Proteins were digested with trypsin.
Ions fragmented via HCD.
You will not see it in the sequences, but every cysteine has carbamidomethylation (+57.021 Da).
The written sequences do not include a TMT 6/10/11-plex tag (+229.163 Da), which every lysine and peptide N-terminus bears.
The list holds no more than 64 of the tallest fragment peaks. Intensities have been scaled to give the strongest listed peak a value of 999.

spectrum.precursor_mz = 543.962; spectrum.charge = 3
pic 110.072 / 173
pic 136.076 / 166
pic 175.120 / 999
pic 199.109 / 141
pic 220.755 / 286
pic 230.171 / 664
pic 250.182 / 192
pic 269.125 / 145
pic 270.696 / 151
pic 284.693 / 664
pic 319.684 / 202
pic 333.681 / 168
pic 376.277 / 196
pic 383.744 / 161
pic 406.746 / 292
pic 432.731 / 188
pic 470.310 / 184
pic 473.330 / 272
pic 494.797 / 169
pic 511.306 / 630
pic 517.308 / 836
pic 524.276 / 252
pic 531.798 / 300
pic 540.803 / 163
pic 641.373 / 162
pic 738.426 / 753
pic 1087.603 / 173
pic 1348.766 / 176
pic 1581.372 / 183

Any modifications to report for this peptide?
Yes, the peptide has phosphorylation on S3.

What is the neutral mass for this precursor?
Result 1628.864 Da; calc: (m/z − 1.00728) × 3.

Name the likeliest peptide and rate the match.
IRS[Phospho]PEPGNPVVR
Est. probability: 0.99

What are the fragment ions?
y1 = 175.120 | y4 = 470.310 | y6 = 641.373 | y7 = 738.426 | b2²⁺ = 250.182 | b3²⁺ = 333.681 | b3-H3PO4²⁺ = 284.693 | b8-H3PO4²⁺ = 531.798 | parent-H3PO4³⁺ = 511.306 | internal PGN = 269.125 | intact tag = 230.171